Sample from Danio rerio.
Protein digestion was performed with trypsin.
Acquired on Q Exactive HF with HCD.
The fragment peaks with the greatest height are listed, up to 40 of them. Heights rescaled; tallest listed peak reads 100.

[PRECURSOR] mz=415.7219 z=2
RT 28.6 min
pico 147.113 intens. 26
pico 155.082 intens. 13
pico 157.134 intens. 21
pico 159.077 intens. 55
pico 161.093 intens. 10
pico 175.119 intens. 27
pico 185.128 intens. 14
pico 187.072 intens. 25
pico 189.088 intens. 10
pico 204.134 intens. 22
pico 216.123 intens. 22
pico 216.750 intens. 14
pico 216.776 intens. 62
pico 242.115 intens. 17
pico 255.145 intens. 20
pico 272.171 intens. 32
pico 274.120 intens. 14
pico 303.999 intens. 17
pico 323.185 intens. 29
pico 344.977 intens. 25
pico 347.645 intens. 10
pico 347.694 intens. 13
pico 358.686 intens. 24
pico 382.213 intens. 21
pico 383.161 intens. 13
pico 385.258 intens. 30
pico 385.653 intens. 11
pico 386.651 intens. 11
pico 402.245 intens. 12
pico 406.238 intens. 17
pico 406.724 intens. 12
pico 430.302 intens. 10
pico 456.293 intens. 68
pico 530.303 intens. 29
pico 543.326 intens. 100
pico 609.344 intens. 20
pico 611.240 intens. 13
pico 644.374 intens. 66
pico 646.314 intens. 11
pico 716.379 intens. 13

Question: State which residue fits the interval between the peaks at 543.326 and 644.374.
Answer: The gap amounts to 101.048; the matching residue is threonine (T) at residue mass 101.048.

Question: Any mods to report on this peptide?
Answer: No modifications to list.

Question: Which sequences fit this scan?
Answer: DATSALPR, 99%

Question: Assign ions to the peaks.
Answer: 157.134 internal AL-CO; 159.077 a2; 161.093 internal TS-CO; 175.119 y1; 185.128 internal AL; 187.072 b2; 189.088 internal TS; 255.145 y2-NH3; 272.171 y2; 385.258 y3; 456.293 y4; 543.326 y5; 644.374 y6

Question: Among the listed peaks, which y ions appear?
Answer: y1, y2, y3, y4, y5 and y6.

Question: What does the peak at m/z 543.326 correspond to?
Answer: At m/z 543.326 the ion is y5, which denotes the last 5 residues (SALPR), charge 1+.

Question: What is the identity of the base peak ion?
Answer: At m/z 543.326: y5, corresponding to the last 5 residues (SALPR), charge 1+.